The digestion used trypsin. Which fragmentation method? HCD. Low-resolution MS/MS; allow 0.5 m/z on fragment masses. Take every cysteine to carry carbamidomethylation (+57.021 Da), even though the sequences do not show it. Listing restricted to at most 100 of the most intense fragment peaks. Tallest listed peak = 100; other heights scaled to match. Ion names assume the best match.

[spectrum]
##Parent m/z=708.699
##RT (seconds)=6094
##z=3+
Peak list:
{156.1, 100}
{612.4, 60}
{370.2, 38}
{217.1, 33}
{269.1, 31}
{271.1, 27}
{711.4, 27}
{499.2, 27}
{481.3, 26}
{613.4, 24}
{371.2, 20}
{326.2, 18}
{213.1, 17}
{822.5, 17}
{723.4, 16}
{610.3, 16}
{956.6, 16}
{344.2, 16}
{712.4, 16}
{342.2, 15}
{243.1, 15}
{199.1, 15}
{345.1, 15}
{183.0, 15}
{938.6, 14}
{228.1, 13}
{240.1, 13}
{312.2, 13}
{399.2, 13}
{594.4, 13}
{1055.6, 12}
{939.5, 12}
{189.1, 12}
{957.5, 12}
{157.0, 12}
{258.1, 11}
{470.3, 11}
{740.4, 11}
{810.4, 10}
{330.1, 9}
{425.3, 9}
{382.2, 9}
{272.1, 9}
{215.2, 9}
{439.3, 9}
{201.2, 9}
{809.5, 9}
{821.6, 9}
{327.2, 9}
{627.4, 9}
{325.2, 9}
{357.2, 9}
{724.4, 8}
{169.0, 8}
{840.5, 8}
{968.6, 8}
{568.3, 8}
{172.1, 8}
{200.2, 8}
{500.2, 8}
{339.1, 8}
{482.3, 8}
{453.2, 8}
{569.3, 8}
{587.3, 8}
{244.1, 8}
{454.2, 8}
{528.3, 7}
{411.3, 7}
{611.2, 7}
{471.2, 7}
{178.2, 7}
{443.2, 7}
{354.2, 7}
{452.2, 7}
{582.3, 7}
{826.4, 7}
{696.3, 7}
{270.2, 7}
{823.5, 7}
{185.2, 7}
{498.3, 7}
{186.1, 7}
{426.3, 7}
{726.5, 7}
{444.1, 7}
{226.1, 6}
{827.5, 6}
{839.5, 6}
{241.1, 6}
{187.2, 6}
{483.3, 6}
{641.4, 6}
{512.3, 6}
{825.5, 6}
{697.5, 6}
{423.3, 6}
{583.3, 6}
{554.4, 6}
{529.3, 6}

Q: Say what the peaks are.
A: 156.1 (y1+ +H), 269.1 (y2+ +L), 499.2 (y4+ +ET), 612.4 (y5+ +L), 711.4 (y6+ +V), 839.5 (y7+ +Q), 968.6 (y8+ +E), 1055.6 (y9+ +S), 528.3 (y9++), 271.1 (b3+ +VGN), 498.3 (b5+ +VQ), 627.4 (b6+ +E), 740.4 (b7+ +L), 956.6 (b9+ +SE), 594.4 (y5-H2O+), 723.4 (b7-NH3+), 810.4 (b8-NH3+), 243.1 (a3+), 342.2 (a4+), 370.2 (y3+ or b4+), 481.3 (b5-NH3+ or y4-H2O+), 500.2 (y4+ isotope), 613.4 (y5+ isotope), 712.4 (y6+ isotope), 724.4 (b7-NH3+ isotope), 957.5 (b9+ isotope)

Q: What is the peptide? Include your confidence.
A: {"VGNVQELSELSEQVLETLH": "99%"}

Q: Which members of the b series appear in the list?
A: b3, b5, b6, b7 and b9.

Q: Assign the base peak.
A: The m/z 156.1 peak is y1+, meaning the last residue (H), charge 1+.

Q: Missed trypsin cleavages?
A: None present.

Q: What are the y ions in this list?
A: y1, y2, y4, y5, y6, y7, y8 and y9.